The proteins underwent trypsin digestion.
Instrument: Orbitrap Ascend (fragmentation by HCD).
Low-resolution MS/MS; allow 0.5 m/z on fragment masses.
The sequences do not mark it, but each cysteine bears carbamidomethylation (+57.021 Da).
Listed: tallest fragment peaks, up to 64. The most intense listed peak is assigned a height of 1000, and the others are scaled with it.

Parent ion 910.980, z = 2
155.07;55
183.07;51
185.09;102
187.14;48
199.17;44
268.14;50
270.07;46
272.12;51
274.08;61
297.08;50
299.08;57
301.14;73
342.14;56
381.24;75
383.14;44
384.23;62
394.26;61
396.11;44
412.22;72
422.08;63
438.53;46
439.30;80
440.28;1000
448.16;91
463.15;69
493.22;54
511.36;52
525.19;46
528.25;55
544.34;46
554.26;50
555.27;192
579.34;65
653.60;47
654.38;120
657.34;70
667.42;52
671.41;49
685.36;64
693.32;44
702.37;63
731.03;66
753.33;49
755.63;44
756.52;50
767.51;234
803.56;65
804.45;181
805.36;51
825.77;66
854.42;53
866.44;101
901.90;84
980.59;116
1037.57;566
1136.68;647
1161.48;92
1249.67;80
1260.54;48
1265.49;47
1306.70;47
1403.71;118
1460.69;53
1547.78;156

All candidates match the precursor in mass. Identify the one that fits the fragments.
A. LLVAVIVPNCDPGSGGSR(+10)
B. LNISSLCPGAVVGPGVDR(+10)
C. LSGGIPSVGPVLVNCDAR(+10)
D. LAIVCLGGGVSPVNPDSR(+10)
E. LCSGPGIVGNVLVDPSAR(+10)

LCSGPGIVGNVLVDPSAR(+10), listed as E. The counts of b and y ions that match are 5 for A, 5 for B, 3 for C, 5 for D and 20 for E.

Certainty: very high, 99%
Peak labels: 185.09 is y_1; 274.08 is b_2; 440.28 is y_4; 544.34 is a_6; 554.26 is b_6-H2O; 555.27 is y_5; 654.38 is y_6; 657.34 is a_7; 667.42 is b_7-H2O; 685.36 is b_7; 702.37 is y_14²⁺; 731.03 is y_15²⁺; 756.52 is a_8; 767.51 is y_7; 854.42 is y_17²⁺; 866.44 is y_8; 901.90 is p-H2O²⁺; 980.59 is y_9; 1037.57 is y_10; 1136.68 is y_11; 1249.67 is y_12; 1306.70 is y_13; 1403.71 is y_14; 1547.78 is y_16 or b_16-H2O